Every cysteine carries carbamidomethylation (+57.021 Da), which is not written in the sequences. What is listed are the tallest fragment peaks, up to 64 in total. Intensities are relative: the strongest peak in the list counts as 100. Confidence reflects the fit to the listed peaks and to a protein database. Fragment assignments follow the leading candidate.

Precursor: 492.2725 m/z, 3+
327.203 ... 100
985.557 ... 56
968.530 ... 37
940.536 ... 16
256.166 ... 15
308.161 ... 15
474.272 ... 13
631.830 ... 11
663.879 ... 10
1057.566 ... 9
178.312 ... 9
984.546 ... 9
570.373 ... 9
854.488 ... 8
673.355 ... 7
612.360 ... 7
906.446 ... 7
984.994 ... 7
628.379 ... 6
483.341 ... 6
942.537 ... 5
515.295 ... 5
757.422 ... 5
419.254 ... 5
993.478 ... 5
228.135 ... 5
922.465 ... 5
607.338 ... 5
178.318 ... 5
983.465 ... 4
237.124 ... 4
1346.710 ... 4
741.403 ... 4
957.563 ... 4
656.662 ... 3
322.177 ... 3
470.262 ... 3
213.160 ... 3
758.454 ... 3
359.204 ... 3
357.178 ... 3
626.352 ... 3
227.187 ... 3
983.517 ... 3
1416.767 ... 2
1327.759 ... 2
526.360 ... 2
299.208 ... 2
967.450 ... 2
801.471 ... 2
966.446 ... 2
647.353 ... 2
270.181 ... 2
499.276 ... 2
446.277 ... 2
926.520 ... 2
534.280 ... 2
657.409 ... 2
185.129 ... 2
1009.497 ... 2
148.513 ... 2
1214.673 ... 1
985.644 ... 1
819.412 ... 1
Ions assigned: 647.353 is y5, 922.465 is y8, 1009.497 is y9, 631.830 is y11^2, 419.254 is z3, 534.280 is z4, 819.412 is z7, 906.446 is z8, 993.478 is z9, 673.355 is z12^2, 213.160 is b2, 483.341 is c4, 570.373 is c5, 657.409 is c6, 758.454 is c7, 942.537 is c9, 1057.566 is c10, 607.338 is c11^2, 663.879 is c12^2, 1346.710 is z12+1
Best candidate: LVPRSSTSPDRIF
Estimated confidence: confident
Modifications: none
Order not shown by the fragments: P3-R4

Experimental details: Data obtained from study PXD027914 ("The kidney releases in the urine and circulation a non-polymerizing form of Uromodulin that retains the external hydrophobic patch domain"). This one is from Homo sapiens. Sample conditions: method: Orbitrap Fusion Lumos, chymotrypsin digest, EThcD. Proteins were proteolysed with chymotrypsin. Fragmentation method: EThcD.